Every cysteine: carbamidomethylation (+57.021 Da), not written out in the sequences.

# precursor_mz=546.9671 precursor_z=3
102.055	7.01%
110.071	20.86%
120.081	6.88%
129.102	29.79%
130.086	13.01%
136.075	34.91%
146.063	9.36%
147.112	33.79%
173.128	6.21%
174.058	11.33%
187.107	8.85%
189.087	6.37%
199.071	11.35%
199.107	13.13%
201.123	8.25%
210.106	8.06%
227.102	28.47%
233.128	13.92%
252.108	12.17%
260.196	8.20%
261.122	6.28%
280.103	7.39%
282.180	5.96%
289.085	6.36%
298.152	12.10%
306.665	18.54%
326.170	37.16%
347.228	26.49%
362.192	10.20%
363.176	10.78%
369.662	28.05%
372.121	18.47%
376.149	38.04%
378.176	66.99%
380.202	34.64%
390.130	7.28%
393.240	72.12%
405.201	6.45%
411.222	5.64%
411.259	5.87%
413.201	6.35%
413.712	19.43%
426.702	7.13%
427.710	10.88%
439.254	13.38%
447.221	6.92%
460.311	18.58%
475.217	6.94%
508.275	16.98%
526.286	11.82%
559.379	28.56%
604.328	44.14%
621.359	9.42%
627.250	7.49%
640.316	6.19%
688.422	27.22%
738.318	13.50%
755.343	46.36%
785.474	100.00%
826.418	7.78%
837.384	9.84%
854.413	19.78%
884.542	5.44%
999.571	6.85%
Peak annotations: 147.11 is y1, 260.20 is y2, 347.23 is y3, 460.31 is y4, 559.38 is y5, 688.42 is y6, 785.47 is y7, 393.24 is y7²⁺, 884.54 is y8, 999.57 is y9, 380.20 is b3, 640.32 is b5, 755.34 is b6, 378.18 is b6²⁺, 854.41 is b7, 427.71 is b7²⁺, 129.10 is y1-H2O, 130.09 is y1-NH3, 362.19 is b3-H2O, 363.18 is b3-NH3, 738.32 is b6-NH3, 369.66 is b6-NH3²⁺, 837.38 is b7-NH3, 826.42 is a7, 173.13 is internal IS-CO, 199.11 is internal PE-CO, 201.12 is internal IS, 227.10 is internal PE, 233.13 is internal PY-CO, 252.11 is internal NH, 261.12 is internal PY, 326.17 is internal VPE, 376.15 is internal PYD, 439.25 is internal PEVI, 475.22 is internal PYDV, 526.29 is internal PEVIS, 102.06 is E immonium, 110.07 is H immonium, 136.08 is Y immonium
Candidates:
1. KNHPYDVPEVISLK: 99%
Modifications: none | Theoretical neutral mass: 1637.8777 Da | Precursor mass error: +1.1 ppm | Explained intensity: 77% | Bonds covered: 10 of 13 | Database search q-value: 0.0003 | Protein: Protein CutA homolog (LOC116297729, A0A6P8I2X6)

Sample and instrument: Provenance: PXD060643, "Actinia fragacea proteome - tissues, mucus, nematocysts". Taxonomy: Actinia fragacea. Experimental condition: extract: SDT buffer protein extract, trypsin digest. Protease: trypsin. Run on Q Exactive HF.